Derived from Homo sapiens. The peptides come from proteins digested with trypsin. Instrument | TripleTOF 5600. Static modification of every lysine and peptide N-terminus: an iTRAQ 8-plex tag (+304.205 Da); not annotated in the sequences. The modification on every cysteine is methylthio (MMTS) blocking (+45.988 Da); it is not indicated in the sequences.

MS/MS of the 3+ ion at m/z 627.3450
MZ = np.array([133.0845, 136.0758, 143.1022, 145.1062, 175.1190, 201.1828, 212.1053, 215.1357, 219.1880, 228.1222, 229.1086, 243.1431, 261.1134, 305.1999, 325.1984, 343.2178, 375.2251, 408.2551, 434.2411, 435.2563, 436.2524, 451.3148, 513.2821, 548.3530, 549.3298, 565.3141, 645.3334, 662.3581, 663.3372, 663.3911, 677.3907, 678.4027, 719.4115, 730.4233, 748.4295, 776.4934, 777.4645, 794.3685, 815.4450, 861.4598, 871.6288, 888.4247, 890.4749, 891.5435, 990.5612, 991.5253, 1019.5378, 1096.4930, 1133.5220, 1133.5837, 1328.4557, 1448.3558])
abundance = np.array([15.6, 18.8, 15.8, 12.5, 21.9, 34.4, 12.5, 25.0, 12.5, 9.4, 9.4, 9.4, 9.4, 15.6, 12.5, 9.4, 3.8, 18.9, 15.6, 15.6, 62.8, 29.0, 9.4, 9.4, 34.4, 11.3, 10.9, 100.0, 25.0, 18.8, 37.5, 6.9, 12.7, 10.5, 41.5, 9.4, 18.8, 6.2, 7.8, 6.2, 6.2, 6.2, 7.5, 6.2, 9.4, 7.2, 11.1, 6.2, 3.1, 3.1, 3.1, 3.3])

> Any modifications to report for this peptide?
No.

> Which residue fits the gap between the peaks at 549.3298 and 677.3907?
Taking the difference yields 128.0609, in agreement with glutamine (Q), residue mass 128.0586.

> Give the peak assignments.
y1+ +R: 175.1190
y4+ +NLY: 565.3141
y5+ +P: 662.3581
y7+ +LD: 890.4749
b1+ +M: 436.2524
b2+ +I: 549.3298
b3+ +Q: 677.3907
b4+ +A: 748.4295
b6+ +LE: 990.5612
y3-NH3+: 434.2411
y5-NH3+: 645.3334
b4-H2O+: 730.4233
a1+: 408.2551
Y immonium: 136.0758

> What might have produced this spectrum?
MIQALELDPNLYR (99%)

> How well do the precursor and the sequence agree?
Using the theoretical m/z of 627.3466, one obtains an error of -2.6 ppm.

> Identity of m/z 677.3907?
m/z 677.3907 corresponds to b3+, i.e. the first 3 residues (MIQ), charge 1+.

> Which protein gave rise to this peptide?
Myosin-14 (MYH14, Q7Z406), residues 767 to 779.

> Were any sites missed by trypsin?
Missed cleavages: none.